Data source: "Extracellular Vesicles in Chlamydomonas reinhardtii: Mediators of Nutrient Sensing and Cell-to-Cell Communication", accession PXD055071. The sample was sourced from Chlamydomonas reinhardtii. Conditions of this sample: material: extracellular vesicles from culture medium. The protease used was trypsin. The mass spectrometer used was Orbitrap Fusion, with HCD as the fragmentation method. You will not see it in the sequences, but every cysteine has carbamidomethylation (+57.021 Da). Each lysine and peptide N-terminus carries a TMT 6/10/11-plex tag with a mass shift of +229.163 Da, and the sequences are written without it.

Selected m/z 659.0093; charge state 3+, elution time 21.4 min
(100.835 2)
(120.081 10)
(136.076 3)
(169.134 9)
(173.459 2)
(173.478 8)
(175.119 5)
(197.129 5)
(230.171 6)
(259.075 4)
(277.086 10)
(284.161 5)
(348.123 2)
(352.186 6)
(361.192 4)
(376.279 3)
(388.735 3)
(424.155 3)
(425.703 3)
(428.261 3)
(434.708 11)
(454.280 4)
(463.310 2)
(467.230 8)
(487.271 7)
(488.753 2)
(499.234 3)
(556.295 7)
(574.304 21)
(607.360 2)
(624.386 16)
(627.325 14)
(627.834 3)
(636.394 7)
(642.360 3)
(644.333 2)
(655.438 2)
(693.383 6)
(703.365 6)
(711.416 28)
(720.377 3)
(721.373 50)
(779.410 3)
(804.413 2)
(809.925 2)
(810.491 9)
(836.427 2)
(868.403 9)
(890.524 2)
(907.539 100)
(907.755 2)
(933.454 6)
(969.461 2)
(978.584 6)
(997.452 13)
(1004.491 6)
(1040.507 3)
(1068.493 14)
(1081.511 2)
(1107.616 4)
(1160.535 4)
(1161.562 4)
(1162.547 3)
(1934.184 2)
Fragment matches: 175.119: y1; 428.261: y4; 624.386: y6; 711.416: y7; 810.491: y8; 907.539: y9; 454.280: y9++; 978.584: y10; 1107.616: y11; 627.834: y12++; 487.271: b3; 574.304: b4; 721.373: b5; 868.403: b6; 997.452: b7; 1068.493: b8; 607.360: y6-NH3; 890.524: y9-NH3; 556.295: b4-H2O; 703.365: b5-H2O; 804.413: b6-CH4SO; 933.454: b7-CH4SO; 1004.491: b8-CH4SO; 693.383: a5; 969.461: a7; 169.134: PV-CO internal; 197.129: PV internal; 259.075: M(ox)E-H2O internal; 277.086: M(ox)E internal; 284.161: PVS internal; 348.123: M(ox)EA internal; 424.155: FM(ox)E internal; 120.081: F immonium; 230.171: intact tag
Rank 1: EGASFM(ox)EAPVSPVGPVR
Certainty: very high
Could also be: none found
Modifications: oxidation on M6
Elemental formula: C84[13C]4H140N21[15N]O27S
Precursor mass error: -1.2 ppm
Matched intensity: 77%
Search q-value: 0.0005
Measured neutral mass: 1974.006 Da